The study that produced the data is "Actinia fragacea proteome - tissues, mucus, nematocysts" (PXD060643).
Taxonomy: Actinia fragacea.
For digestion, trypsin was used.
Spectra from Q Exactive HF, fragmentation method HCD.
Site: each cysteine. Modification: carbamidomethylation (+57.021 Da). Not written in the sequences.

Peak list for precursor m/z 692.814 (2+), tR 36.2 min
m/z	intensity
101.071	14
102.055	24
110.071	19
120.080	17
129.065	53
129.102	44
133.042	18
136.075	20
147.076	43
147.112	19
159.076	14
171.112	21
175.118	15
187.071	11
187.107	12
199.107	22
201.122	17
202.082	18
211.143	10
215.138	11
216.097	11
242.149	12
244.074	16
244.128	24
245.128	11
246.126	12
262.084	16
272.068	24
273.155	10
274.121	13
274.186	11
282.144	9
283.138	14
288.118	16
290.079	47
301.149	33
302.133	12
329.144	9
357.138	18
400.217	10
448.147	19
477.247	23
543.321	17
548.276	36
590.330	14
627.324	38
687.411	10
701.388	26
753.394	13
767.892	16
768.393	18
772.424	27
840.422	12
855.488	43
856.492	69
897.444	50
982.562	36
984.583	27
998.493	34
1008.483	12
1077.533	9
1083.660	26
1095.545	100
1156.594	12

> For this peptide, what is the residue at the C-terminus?
Lysine (K).

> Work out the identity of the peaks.
102.055 is a1 | 129.102 is y1-H2O | 133.042 is Imm-C(cam) | 136.075 is Imm-Y | 147.112 is y1 | 262.084 is a2 | 272.068 is b2-H2O | 290.079 is b2 | 477.247 is y4 | 548.276 is y10^2 | 590.330 is y5 | 753.394 is y6 | 840.422 is y7 | 897.444 is y8 | 998.493 is y9 | 1077.533 is y10-H2O | 1095.545 is y10

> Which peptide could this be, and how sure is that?
ECPTGSYICGLK
Chance of being right: 99%

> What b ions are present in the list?
b2.

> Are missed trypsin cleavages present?
No site was missed.

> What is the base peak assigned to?
The peak at m/z 1095.545 is assigned to y10, which represents the last 10 residues (PTGSYICGLK), charge 1+.

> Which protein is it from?
Vitelline membrane outer layer protein 1-like isoform X1 (LOC116292775, A0A6P8HHY5, Actinia tenebrosa), residues 165 to 176.